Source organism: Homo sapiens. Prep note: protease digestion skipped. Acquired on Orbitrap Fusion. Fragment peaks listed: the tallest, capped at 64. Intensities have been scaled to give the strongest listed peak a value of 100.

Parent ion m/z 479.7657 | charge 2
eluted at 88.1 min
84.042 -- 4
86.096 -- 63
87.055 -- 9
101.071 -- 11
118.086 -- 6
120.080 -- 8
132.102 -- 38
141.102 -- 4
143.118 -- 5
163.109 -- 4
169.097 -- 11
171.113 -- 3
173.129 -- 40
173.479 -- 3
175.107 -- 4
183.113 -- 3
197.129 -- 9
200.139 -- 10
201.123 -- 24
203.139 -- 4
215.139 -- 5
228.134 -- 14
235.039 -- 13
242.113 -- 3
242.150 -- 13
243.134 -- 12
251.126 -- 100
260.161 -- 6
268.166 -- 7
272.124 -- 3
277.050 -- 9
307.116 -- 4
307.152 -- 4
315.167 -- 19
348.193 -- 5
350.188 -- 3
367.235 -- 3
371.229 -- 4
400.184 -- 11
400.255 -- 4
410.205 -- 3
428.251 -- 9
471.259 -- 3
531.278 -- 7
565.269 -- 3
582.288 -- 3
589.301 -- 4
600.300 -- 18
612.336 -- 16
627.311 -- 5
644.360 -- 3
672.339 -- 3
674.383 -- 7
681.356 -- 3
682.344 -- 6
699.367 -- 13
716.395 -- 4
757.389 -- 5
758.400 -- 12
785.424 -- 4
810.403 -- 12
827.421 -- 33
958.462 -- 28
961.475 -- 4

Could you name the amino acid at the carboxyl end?
Leucine or isoleucine (L/I).

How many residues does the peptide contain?
9 residues in total.

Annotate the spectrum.
y1 (132.102), y2 (260.161), y5 (531.278), y6 (644.360), y7 (758.400), b2 (201.123), b3 (315.167), b4 (428.251), b6 (600.300), b7 (699.367), b8 (827.421), y2-H2O (242.150), y2-NH3 (243.134), b2-H2O (183.113), b6-H2O (582.288), b7-H2O (681.356), b7-NH3 (682.344), b8-NH3 (810.403), a2 (173.129), a4 (400.255), int(IG-CO) (143.118), int(IG) (171.113), int(LN-CO) (200.139), int(LN) (228.134), int(GDV) (272.124), int(NIGD) (400.184), imm. L/I (86.096), imm. N (87.055), imm. Q (101.071)

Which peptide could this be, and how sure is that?
SLNIGDVQL [very high, 98%]

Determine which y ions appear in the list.
y1, y2, y5, y6 and y7.